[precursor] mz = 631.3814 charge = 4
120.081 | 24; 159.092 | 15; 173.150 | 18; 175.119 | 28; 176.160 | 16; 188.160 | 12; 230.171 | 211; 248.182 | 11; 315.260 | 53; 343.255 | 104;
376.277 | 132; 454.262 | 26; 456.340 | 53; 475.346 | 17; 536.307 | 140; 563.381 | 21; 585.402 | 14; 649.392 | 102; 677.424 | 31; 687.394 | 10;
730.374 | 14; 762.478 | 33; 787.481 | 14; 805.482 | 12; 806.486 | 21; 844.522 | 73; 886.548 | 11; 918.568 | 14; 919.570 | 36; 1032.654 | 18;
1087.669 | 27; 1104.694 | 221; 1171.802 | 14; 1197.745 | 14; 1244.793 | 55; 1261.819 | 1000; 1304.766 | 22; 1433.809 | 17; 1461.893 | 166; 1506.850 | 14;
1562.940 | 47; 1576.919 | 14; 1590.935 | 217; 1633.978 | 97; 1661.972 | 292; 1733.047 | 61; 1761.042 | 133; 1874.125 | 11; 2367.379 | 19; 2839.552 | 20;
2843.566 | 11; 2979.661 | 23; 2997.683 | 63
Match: [TMT6plex]-EK[TMT6plex]VK[TMT6plex]SSDEAVILC[Carbamidomethyl]K[TMT6plex]
Assignment confidence: 0.99
PTMs: a TMT 6/10/11-plex tag on the N-terminus, a TMT 6/10/11-plex tag on K2, a TMT 6/10/11-plex tag on K4, carbamidomethylation on C13 and a TMT 6/10/11-plex tag on K14
Formula: C100[13C]16H200N22[15N]4O32S
Error: +0.2 ppm
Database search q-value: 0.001
From protein: 26S proteasome non-ATPase regulatory subunit 13 (PSMD13, Q9UNM6)
Organism: Homo sapiens
Measured neutral mass: 2521.496 Da
Residues the ladder does not order: E1-D7
Assigned peaks:
120.081 | 24 n/a; 159.092 | 15 n/a; 173.150 | 18 n/a; 175.119 | 28 n/a; 176.160 | 16 n/a; 188.160 | 12 n/a; 230.171 | 211 tag ion; 248.182 | 11 n/a; 315.260 | 53 n/a; 343.255 | 104 n/a;
376.277 | 132 y1; 454.262 | 26 n/a; 456.340 | 53 n/a; 475.346 | 17 n/a; 536.307 | 140 y2; 563.381 | 21 n/a; 585.402 | 14 n/a; 649.392 | 102 y3; 677.424 | 31 n/a; 687.394 | 10 n/a;
730.374 | 14 n/a; 762.478 | 33 y4; 787.481 | 14 n/a; 805.482 | 12 n/a; 806.486 | 21 n/a; 844.522 | 73 y5-NH3; 886.548 | 11 n/a; 918.568 | 14 n/a; 919.570 | 36 n/a; 1032.654 | 18 n/a;
1087.669 | 27 n/a; 1104.694 | 221 n/a; 1171.802 | 14 n/a; 1197.745 | 14 n/a; 1244.793 | 55 n/a; 1261.819 | 1000 n/a; 1304.766 | 22 n/a; 1433.809 | 17 n/a; 1461.893 | 166 b7; 1506.850 | 14 n/a;
1562.940 | 47 a8; 1576.919 | 14 n/a; 1590.935 | 217 b8; 1633.978 | 97 a9; 1661.972 | 292 b9; 1733.047 | 61 a10; 1761.042 | 133 b10; 1874.125 | 11 b11; 2367.379 | 19 n/a; 2839.552 | 20 n/a;
2843.566 | 11 n/a; 2979.661 | 23 n/a; 2997.683 | 63 n/a

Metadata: In terms of species, the sample is from Homo sapiens. Sample conditions: strain: iPSC line with NKX2-1 GFP and SFTPC tdTomato reporters; material: iPSC-derived alveolar epithelial type 2 cells; genotype: doxycycline-inducible KRAS G12D in AAVS1; extract: whole proteome; tmt mix: doxycycline vs vehicle. Protease used: trypsin. Instrument = Q Exactive HF-X. Processing: isotope clusters collapsed and converted to charge 1; other peaks left as measured.